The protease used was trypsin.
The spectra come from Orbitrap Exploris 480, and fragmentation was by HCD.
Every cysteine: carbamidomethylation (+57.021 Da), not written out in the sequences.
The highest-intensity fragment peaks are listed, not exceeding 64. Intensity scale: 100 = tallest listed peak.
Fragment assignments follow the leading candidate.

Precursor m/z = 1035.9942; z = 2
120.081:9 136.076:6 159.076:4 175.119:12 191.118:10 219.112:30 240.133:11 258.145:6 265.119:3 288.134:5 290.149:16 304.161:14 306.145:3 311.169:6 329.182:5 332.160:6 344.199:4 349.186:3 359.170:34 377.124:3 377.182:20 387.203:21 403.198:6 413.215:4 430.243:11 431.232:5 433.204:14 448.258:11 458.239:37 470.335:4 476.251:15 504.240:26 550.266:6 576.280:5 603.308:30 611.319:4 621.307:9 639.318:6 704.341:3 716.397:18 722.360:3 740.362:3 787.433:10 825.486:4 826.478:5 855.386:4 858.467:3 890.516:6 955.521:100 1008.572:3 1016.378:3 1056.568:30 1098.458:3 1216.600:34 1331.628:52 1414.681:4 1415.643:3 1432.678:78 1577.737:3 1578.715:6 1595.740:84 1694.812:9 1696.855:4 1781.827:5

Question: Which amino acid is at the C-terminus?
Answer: Arginine, R.

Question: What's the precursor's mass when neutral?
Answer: The value is 2069.974 Da, the product of (m/z − 1.00728) and 2.

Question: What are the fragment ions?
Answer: 120.081 imm. F | 136.076 imm. Y | 159.076 internal AS | 175.119 y1 | 191.118 a2 | 219.112 b2 | 240.133 internal PAA | 258.145 internal ASV | 265.119 internal YT | 288.134 internal FAS-H2O | 290.149 b3 | 304.161 y2 | 306.145 internal FAS | 349.186 a4 | 359.170 b4-H2O | 377.182 b4 | 433.204 y3 | 448.258 a5 | 458.239 b5-H2O | 476.251 b5 | 504.240 y4 | 603.308 y5 | 611.319 a6 | 621.307 b6-H2O | 639.318 b6 | 716.397 y6 | 722.360 b7-H2O | 740.362 b7 | 787.433 y7 | 855.386 b8 | 858.467 y8 | 955.521 y9 | 1056.568 y10 | 1098.458 b10-H2O | 1216.600 y11 | 1331.628 y12 | 1414.681 y13-H2O | 1415.643 y13-NH3 | 1432.678 y13 | 1577.737 y14-H2O | 1578.715 y14-NH3 | 1595.740 y14 | 1694.812 y15 | 1781.827 y16

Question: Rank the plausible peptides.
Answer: AFASVYTDCTPAAIVAEER (prob. 99%)

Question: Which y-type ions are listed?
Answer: y1, y2, y3, y4, y5, y6, y7, y8, y9, y10, y11, y12, y13, y14, y15 and y16.

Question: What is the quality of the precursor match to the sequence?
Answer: A theoretical m/z of 1035.9937 puts the error at +0.5 ppm.

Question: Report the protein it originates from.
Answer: TIGR02301 family protein (RL1528, Q1MJ37, Rhizobium johnstonii), residues 111 to 129 (not unique: other genes encoding it, 14).

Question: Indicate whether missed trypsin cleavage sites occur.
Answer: It has none.